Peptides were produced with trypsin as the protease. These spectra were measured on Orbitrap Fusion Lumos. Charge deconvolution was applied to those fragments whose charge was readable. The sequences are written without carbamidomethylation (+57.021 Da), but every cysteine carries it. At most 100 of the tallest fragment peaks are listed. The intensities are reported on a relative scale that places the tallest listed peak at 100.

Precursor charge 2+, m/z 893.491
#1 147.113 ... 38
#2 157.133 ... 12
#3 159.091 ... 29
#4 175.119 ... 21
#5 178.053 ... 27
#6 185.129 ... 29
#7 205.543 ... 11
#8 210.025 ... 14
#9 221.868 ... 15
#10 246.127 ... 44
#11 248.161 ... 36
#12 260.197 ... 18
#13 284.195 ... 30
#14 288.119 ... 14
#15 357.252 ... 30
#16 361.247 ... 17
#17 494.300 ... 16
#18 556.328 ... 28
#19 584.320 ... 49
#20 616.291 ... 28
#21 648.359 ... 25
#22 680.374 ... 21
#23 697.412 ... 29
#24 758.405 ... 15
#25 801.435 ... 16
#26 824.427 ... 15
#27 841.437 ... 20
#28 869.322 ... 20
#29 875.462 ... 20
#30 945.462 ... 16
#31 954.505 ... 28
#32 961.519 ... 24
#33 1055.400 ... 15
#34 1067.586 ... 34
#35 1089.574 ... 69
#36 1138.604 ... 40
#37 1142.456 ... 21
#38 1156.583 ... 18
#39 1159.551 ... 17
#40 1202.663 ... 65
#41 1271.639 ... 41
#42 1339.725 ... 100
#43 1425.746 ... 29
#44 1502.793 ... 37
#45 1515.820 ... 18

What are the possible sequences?
IAVYHLQELASAELTK (prob. 99%)

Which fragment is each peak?
| m/z | ion |
|---|---|
| 147.113 | y1 |
| 157.133 | a2 |
| 185.129 | b2 |
| 248.161 | y2 |
| 284.195 | b3 |
| 288.119 | internal-SAE |
| 361.247 | y3 |
| 556.328 | a5 |
| 584.320 | b5 |
| 648.359 | y6 |
| 697.412 | b6 |
| 801.435 | y14^2+ |
| 954.505 | b8 |
| 961.519 | y9 |
| 1067.586 | b9 |
| 1089.574 | y10 |
| 1202.663 | y11 |
| 1339.725 | y12 |
| 1425.746 | b13 |
| 1502.793 | y13 |